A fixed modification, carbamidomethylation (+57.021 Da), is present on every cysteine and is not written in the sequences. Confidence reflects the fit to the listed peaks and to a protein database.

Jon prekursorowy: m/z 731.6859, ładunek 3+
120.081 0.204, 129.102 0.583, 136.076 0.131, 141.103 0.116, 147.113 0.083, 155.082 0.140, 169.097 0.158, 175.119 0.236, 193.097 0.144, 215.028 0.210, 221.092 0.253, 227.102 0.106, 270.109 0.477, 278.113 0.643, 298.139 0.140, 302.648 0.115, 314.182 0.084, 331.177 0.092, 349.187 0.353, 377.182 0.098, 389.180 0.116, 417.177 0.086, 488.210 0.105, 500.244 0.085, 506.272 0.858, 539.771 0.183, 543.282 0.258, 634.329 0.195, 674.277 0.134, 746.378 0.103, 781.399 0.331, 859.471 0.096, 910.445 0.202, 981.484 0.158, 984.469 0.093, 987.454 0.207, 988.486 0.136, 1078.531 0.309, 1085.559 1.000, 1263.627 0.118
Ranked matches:
#1 GAPGDFAGEKGGAPAEFQPSFR (probable)
Modified residues: none
Elemental formula: C98H141N27O31
Calculated mass: 2192.0287 Da
Error: +3.3 ppm
Intensity explained: 42%
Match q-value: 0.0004
Order taken from the database: G1-P3, G4-K10, G12-A13, P19-F21
Peak assignments: imm. F (120.081), y1+ (175.119), int(PGD) (270.109), int(PAE) (298.139), int(KGGA) (314.182), int(PGDF) (417.177), y4+ (506.272), y9++ (539.771), y5+ (634.329), y6+ (781.399), y7+ (910.445), y8+ (981.484), y19++ (984.469), b11+ (987.454), y9+ (1078.531), y12+ (1263.627)

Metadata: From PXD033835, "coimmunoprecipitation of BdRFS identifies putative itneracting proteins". Biological source: Brachypodium distachyon. Conditions of this sample: material: leaf; health: healthy; extract: co-immunoprecipitation eluate, in-gel trypsin digest. The protease here was trypsin. Instrument: Q Exactive HF (fragmentation by HCD).